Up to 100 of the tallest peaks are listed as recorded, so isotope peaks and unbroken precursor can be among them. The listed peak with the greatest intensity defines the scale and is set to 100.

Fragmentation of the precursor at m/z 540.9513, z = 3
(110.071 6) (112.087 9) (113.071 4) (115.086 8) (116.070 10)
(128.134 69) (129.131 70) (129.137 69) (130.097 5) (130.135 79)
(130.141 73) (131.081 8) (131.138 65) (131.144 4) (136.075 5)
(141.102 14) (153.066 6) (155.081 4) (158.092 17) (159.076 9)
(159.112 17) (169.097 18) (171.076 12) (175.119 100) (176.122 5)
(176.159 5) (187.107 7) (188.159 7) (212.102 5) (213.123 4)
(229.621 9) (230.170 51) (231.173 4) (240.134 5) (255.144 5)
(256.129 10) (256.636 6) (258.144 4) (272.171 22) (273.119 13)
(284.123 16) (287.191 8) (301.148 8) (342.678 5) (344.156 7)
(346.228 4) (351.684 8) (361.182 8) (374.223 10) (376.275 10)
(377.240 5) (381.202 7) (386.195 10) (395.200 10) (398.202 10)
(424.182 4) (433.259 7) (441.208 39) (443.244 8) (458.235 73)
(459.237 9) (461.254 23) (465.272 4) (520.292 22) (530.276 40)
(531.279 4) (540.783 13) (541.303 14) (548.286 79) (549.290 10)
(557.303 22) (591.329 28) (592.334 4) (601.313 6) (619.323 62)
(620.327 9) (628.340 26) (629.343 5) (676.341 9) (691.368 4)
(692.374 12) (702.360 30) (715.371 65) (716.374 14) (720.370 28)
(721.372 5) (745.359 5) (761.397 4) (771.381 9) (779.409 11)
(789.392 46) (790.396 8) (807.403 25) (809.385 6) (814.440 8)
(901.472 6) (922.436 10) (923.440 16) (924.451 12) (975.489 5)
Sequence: [+229.1629]-GSSSATSVSAVPADR [99%]
PTMs: a TMT 6/10/11-plex tag on the N-terminus; Formula: C63[13C]4H114N19[15N]O26; Share of listed intensity explained: 83%; Cleavages seen: 13 of 14; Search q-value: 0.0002
Ions assigned: 175.119 y1, 361.182 y3, 458.235 y4, 229.621 y4(2+), 557.303 y5, 628.340 y6, 715.371 y7, 814.440 y8, 901.472 y9, 287.191 b1, 374.223 b2, 461.254 b3, 548.286 b4, 619.323 b5, 720.370 b6, 807.403 b7, 158.092 y1-NH3, 273.119 y2-NH3, 344.156 y3-NH3, 441.208 y4-NH3, 443.244 b3-H2O, 530.276 b4-H2O, 601.313 b5-H2O, 702.360 b6-H2O, 789.392 b7-H2O, 975.489 b9-H2O, 346.228 a2, 433.259 a3, 520.292 a4, 591.329 a5, 692.374 a6, 779.409 a7, 131.081 internal SA-CO, 141.102 internal PA-CO, 159.076 internal SA, 159.112 internal SV-CO, 169.097 internal PA, 187.107 internal SV, 240.134 internal VSA-H2O, 258.144 internal VSA, 284.123 internal PAD, 112.087 immonium R-NH3, 230.170 whole tag, 128.134 tag reporter, 129.131 tag reporter, 129.137 tag reporter, 130.135 tag reporter, 130.141 tag reporter, 131.138 tag reporter, 131.144 tag reporter, 176.122 y1 13C, 231.173 whole tag 13C, 459.237 y4 13C, 531.279 b4-H2O 13C, 549.290 b4 13C, 592.334 a5 13C, 620.327 b5 13C, 629.343 y6 13C, 716.374 y7 13C, 721.372 b6 13C, 790.396 b7-H2O 13C

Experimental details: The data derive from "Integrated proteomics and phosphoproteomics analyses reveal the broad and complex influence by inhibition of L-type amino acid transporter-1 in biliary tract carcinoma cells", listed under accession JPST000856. The biological material was derived from Homo sapiens. Conditions of this sample: strain: KKU-213; material: biliary tract cancer cells; extract: whole proteome. The digest was prepared with trypsin. Data were collected on Q Exactive.